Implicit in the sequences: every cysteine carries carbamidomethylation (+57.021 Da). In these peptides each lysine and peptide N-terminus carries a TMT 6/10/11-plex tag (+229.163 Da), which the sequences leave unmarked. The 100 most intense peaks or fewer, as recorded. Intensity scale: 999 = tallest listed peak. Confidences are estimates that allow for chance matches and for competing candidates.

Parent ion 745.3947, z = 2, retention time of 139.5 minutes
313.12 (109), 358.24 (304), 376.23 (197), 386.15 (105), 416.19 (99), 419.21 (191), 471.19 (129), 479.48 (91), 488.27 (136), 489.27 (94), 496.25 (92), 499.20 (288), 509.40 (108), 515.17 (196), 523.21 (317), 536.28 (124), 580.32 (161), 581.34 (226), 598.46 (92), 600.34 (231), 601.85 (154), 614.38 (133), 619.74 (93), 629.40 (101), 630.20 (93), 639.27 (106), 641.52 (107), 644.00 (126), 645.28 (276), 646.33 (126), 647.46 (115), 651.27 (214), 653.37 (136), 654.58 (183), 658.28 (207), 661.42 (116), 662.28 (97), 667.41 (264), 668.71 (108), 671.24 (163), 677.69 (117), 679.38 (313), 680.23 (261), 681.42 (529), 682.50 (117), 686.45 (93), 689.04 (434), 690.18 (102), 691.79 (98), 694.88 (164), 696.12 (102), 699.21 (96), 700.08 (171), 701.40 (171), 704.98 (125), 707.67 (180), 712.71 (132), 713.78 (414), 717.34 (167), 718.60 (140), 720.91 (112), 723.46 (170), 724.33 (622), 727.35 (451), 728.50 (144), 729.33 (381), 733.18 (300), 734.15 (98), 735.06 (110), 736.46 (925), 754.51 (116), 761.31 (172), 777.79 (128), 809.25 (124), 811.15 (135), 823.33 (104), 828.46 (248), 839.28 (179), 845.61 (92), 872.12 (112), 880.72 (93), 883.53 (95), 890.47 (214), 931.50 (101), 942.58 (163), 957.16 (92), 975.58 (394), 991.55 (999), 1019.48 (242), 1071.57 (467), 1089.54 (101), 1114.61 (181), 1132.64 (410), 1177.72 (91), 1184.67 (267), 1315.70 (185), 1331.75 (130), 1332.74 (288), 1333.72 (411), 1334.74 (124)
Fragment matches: b1 358.24, y3 419.21, b2 471.19, b3 600.34, y5-NH3 645.28, y5-NH3 13C 646.33, a4 701.40, b4 729.33, parent-H2O++ 736.46, y6 761.31, b5 828.46, y7 890.47, b6 942.58, y8 1019.48, b7 1071.57, y9 1132.64, b8 1184.67, b9 1315.70
Candidate: QIEEVNELMR
Chance of being right: 0.99
Chemical formula: C60[13C]4H109N16[15N]O21S; Theoretical neutral mass: 1488.7809 Da; Precursor mass error: -4.1 ppm; Intensity explained: 26%; Bond coverage: 9 of 9; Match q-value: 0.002

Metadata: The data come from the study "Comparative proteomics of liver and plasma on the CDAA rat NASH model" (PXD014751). Sample origin: Rattus norvegicus. Sample details: strain: Han Wistar (RjHan:WI); time: 12 weeks on diet; diet: CDAA and CSAA animals mixed in one TMT plex. The digestion used trypsin. Mass spectrometer Orbitrap Fusion Lumos, fragmentation CID. Fragments were measured at unit resolution, so match them within 0.5 m/z.